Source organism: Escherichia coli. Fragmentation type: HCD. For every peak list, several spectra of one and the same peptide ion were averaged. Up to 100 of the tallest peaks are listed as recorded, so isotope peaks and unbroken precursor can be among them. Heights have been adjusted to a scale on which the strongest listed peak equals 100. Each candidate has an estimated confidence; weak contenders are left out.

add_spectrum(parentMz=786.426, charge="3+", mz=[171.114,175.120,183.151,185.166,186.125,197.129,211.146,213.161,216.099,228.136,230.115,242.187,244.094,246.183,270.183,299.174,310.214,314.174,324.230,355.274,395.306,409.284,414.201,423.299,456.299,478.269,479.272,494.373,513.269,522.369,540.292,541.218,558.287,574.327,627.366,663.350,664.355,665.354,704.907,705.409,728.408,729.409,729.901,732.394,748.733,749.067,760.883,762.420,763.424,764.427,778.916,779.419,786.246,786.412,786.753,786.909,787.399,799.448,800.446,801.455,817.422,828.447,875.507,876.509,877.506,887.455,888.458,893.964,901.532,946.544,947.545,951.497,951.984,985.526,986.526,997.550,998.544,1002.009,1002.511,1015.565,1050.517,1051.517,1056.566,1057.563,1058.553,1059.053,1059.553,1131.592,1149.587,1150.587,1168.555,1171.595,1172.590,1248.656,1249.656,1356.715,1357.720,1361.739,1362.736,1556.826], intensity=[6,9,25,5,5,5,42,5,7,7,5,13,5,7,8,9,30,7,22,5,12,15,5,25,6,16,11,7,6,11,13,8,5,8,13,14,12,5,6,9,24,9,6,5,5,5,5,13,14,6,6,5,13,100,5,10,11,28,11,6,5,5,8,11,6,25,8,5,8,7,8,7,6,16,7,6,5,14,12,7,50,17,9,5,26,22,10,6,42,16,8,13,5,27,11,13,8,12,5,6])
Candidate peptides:
- IKLTDMVTVGKDAWATGNPALR (0.99)
Calculated mass: 2356.2573 Da; Matched intensity: 28%; Bond coverage: 15 of 21; From protein: D-alanyl-D-alanine carboxypeptidase DacC (dacC, P08506); Order taken from the database: T4-D5, T8-V9, G10-K11, G17-N18, P19-L21
Assigned peaks:
175.120,y1
230.115,int ATG
242.187,b2
355.274,b3
456.299,y4
627.366,y6
728.408,y7
729.409,y7 M+1
748.733,y21(3+)
749.067,y21(3+) M+1
778.916,y15(2+)
779.419,y15(2+) M+1
799.448,y8
800.446,y8 M+1
801.455,y8 M+2
828.447,y16(2+)
893.964,y17(2+)
951.497,b18(2+)
951.984,b18(2+) M+1
985.526,y9
986.526,y9 M+1
1002.009,y19(2+)
1002.511,y19(2+) M+1
1056.566,y10
1057.563,y10 M+1
1058.553,y20(2+)
1059.053,y20(2+) M+1
1059.553,y20(2+) M+2
1171.595,y11
1172.590,y11 M+1
1356.715,y13
1357.720,y13 M+1
1556.826,y15